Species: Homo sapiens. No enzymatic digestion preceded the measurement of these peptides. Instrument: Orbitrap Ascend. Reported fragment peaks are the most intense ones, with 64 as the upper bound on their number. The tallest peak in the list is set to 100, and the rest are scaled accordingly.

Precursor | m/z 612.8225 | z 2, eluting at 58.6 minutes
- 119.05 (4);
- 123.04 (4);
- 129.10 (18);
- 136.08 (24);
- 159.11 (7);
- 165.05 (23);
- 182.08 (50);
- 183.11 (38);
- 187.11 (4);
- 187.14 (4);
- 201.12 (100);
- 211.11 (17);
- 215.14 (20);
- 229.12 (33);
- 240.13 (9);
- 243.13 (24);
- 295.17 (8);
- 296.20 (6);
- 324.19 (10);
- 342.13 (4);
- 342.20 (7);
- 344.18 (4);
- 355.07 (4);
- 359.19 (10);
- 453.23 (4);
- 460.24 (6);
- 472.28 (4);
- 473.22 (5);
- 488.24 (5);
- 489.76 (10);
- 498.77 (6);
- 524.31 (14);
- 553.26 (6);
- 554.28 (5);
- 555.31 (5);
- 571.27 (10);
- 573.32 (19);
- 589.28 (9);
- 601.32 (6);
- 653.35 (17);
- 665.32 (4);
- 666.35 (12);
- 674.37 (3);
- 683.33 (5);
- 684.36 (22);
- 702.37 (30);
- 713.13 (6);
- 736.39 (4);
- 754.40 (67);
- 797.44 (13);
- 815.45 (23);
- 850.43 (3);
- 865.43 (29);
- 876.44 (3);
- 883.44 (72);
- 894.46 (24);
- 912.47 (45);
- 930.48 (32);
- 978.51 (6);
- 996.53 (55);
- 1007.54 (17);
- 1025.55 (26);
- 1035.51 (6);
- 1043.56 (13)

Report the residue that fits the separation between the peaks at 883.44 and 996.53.
Difference 113.09, in line with leucine or isoleucine (L/I) (residue mass 113.08).

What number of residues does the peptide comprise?
10 amino acid residues.

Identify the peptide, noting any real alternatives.
- EVIETEKTLY (0.99)

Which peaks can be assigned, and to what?
136.08,imm Y
182.08,y1
187.14,int TL-CO
201.12,a2
211.11,b2-H2O
215.14,int TL
229.12,b2
243.13,int IE
295.17,y2
324.19,b3-H2O
342.20,b3
344.18,int IET
359.19,int TEK
453.23,b4-H2O
460.24,int TEKT
472.28,int EKTL
473.22,int IETE
488.24,int ETEK
489.76,y8-H2O(2+)
498.77,y8(2+)
524.31,y4
554.28,b5-H2O
653.35,y5
683.33,b6-H2O
736.39,y6-H2O
754.40,y6
865.43,y7-H2O
883.44,y7
912.47,b8-H2O
930.48,b8
978.51,y8-H2O
996.53,y8
1025.55,b9-H2O
1043.56,b9

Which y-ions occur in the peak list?
y1, y2, y4, y5, y6, y7 and y8.

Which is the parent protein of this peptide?
Serine/threonine-protein kinase MARK1 (MARK1, Q9P0L2), residues 124 to 133; number of other genes with the same peptide: 3.

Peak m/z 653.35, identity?
You are looking at y5 at m/z 653.35, which corresponds to the last 5 residues (EKTLY), charge 1+.

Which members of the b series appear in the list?
b2, b3, b8 and b9.